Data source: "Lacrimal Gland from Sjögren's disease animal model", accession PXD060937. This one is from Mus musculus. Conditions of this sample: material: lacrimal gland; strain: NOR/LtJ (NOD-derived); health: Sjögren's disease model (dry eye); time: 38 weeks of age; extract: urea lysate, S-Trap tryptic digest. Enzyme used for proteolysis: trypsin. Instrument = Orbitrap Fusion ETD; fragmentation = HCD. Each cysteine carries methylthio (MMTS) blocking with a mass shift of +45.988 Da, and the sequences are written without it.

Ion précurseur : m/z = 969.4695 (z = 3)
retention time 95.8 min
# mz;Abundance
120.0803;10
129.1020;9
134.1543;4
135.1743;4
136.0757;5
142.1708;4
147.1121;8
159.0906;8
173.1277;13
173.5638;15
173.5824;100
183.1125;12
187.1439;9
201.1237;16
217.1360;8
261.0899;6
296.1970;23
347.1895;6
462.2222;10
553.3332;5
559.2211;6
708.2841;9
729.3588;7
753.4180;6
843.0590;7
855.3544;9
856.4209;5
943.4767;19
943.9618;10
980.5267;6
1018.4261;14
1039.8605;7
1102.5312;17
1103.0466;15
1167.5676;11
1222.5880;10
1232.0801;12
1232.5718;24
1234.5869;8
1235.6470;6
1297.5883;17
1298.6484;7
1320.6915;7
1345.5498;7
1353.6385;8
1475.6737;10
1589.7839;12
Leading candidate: VTLMEEGFNPTVIKDTLYFMDDAEK
Reliability: 90%
Chemical formula: C130H200N28O43S2
Theoretical neutral mass: 2905.3765 Da
Precursor error: +3.5 ppm
Matched intensity: 43%
Bond coverage: 11 of 24
Source protein: Long-chain fatty acid transport protein 2 (Slc27a2, O35488)
Protein's organism: Mus musculus
Order taken from the database: V1-T2, L3-E6, G7-N9, P10-I13, K14-D15, T16-L17, M20-D21, A23-E24
Identified fragments: 120.0803 immonium F; 129.1020 y1-H2O; 136.0757 immonium Y; 147.1121 y1; 173.1277 a2; 183.1125 b2-H2O; 201.1237 b2; 261.0899 int(ME); 296.1970 b3-H2O; 347.1895 y3; 462.2222 y4; 708.2841 y6; 855.3544 y7; 943.4767 y16++; 1018.4261 y8; 1102.5312 y19++; 1222.5880 y21-H2O++; 1232.5718 y10; 1353.6385 y23++; 1475.6737 y12